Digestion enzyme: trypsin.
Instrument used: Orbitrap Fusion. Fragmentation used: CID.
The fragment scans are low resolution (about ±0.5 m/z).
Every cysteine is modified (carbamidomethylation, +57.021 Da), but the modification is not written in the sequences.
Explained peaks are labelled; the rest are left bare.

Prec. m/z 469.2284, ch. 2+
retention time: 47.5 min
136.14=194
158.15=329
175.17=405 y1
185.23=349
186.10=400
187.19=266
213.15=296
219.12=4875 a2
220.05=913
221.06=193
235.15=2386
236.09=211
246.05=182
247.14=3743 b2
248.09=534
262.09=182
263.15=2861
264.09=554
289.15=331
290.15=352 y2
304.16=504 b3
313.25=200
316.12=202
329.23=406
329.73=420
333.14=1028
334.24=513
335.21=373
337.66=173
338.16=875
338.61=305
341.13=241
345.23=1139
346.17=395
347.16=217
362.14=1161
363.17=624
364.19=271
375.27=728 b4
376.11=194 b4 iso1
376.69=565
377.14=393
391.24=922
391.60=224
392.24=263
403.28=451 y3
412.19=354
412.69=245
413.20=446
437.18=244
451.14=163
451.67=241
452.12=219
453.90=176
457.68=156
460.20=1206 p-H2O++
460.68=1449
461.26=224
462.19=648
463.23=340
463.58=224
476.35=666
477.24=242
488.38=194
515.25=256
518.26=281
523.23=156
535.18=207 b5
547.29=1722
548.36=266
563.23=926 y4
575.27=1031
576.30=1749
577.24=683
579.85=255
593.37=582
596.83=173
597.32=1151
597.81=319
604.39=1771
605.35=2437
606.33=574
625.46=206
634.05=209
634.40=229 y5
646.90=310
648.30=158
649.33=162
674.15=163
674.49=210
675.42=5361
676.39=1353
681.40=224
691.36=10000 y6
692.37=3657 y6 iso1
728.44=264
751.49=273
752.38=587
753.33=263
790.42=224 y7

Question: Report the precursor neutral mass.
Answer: Neutral mass: 936.442 Da; formula: (m/z − 1.00728) × 2.

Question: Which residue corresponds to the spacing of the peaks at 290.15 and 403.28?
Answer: The separation is 113.13, consistent with leucine or isoleucine (L/I) at residue mass 113.08.

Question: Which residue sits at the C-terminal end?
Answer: Arginine (R).

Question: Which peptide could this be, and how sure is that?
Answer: FVGACLDR, probability 0.99